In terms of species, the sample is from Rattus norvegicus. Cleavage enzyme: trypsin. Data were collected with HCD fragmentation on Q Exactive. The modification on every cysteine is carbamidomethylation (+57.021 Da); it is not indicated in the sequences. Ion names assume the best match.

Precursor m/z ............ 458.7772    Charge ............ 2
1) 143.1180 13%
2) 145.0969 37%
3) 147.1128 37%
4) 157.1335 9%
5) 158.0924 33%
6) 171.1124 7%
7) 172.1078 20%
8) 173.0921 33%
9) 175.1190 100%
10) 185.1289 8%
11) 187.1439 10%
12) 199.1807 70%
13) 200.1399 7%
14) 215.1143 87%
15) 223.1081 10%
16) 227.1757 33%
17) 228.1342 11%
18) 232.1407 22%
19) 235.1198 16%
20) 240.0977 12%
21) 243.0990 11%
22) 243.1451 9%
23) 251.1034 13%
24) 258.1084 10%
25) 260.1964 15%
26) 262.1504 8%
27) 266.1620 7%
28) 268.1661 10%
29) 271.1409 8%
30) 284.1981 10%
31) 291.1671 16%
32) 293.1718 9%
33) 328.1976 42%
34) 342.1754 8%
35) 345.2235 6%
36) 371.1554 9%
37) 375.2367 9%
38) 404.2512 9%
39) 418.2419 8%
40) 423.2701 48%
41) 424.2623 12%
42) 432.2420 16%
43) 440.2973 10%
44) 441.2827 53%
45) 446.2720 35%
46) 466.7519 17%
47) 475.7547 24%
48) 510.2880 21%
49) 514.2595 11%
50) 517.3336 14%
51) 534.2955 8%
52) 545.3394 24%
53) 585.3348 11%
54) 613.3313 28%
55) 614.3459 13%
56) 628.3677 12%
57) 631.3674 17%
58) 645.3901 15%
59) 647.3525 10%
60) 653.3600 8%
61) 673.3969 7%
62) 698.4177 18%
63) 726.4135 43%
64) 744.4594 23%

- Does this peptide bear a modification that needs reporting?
  No, none to report.

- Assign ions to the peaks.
  * 147.11 = y1
* 291.17 = y3
* 404.25 = y4
* 517.33 = y5
* 645.39 = y6
* 744.46 = y7
* 173.09 = b2
* 628.37 = y6-NH3
* 145.10 = a2

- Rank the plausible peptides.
  TAVQLLSGK [99%]
Probably mixed in: IDREVLHSYLK (3+), giving y2 260.20, b4 514.26, b5 613.33, y5 647.35, b6 726.41